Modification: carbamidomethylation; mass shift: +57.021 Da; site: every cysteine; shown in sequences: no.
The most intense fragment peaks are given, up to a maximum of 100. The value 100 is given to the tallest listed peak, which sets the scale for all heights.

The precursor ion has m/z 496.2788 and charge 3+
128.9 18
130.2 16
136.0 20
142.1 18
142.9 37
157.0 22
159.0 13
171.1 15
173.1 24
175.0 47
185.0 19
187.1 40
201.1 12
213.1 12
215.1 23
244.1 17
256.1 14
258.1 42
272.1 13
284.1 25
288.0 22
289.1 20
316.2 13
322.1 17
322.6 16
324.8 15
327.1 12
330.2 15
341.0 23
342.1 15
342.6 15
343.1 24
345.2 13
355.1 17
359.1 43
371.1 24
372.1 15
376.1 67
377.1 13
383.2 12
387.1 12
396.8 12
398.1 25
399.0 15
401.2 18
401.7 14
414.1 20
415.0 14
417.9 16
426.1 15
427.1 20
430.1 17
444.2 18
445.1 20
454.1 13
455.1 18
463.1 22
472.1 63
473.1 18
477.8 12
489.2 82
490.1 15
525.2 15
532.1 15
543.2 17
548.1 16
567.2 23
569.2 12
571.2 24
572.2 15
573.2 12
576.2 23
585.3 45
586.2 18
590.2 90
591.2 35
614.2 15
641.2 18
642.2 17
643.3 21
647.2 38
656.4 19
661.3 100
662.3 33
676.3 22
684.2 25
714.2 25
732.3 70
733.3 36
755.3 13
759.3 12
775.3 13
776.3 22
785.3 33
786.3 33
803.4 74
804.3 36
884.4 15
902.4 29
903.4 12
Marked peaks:
- 175.0: y1+ +R
- 289.1: y2+ +N
- 376.1: y3+ +S
- 489.2: y4+ +L
- 590.2: y5+ +T
- 661.3: y6+ +A
- 732.3: y7+ +A
- 803.4: y8+ +A
- 902.4: y9+ +V
- 215.1: b2+ +IT
- 330.2: b3+ +D
- 401.2: b4+ +A
- 472.1: b5+ +A
- 585.3: b6+ +L
- 684.2: b7+ +V
- 342.6: b7++
- 755.3: b8+ +A
- 157.0: y1-H2O+
- 272.1: y2-NH3+
- 643.3: y6-H2O+
- 454.1: b5-H2O+
- 187.1: a2+
- 377.1: y3+ isotope
- 473.1: b5+ isotope
- 490.1: y4+ isotope
- 586.2: b6+ isotope
- 591.2: y5+ isotope
- 662.3: y6+ isotope
- 733.3: y7+ isotope
- 804.3: y8+ isotope
- 903.4: y9+ isotope
Top hit: ITDAALVAAATLSNR (0.99)
Modifications: none | Elemental formula: C63H111N19O22 | Error: -0.4 ppm | Explained intensity: 46% | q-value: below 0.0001 | From protein: Chaperone protein ClpB (clpB, Q10YU4) | Protein positions: 386-400 | Neutral mass: 1485.815 Da

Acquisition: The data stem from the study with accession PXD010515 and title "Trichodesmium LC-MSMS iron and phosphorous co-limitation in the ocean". The sample was prepared from Trichodesmium erythraeum IMS101. The peptides result from digestion with trypsin. MS used: Orbitrap Fusion. Fragments were measured at unit resolution, so match them within 0.5 m/z.